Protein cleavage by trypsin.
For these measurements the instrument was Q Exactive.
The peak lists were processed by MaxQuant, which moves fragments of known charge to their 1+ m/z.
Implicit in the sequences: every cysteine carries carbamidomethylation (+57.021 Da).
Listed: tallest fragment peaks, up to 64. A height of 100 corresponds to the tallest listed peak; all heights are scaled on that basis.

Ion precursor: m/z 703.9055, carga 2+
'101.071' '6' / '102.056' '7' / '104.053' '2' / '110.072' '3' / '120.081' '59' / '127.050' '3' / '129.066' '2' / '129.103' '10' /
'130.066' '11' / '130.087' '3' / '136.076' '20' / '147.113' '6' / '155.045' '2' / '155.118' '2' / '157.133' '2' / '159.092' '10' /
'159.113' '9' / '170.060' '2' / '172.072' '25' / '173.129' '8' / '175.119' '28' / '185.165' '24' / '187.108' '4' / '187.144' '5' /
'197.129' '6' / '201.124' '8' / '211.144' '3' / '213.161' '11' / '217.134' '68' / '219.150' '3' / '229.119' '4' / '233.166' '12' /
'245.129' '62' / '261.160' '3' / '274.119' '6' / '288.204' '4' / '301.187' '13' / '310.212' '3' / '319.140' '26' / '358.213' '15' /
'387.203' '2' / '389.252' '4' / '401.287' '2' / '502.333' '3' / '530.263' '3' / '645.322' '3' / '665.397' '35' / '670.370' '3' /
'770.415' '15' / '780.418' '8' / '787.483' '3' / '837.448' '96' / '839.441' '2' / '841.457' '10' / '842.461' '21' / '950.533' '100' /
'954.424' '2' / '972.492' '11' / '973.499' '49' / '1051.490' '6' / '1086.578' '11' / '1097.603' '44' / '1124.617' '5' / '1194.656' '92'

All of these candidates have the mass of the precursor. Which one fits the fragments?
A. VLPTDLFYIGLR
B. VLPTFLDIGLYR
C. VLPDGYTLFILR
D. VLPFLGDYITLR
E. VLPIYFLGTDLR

Candidate D: VLPFLGDYITLR.

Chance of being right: 99%
Marked peaks:
m/z 120.081: imm F
m/z 136.076: imm Y
m/z 175.119: y1
m/z 185.165: a2
m/z 211.144: internal-LP
m/z 213.161: b2
m/z 217.134: internal-PF-CO
m/z 233.166: internal-FL-CO
m/z 245.129: internal-PF
m/z 261.160: internal-FL
m/z 288.204: y2
m/z 310.212: b3
m/z 358.213: internal-LPF
m/z 389.252: y3
m/z 502.333: y4
m/z 530.263: internal-PFLGD
m/z 665.397: y5
m/z 780.418: y6
m/z 837.448: y7
m/z 950.533: y8
m/z 1097.603: y9
m/z 1194.656: y10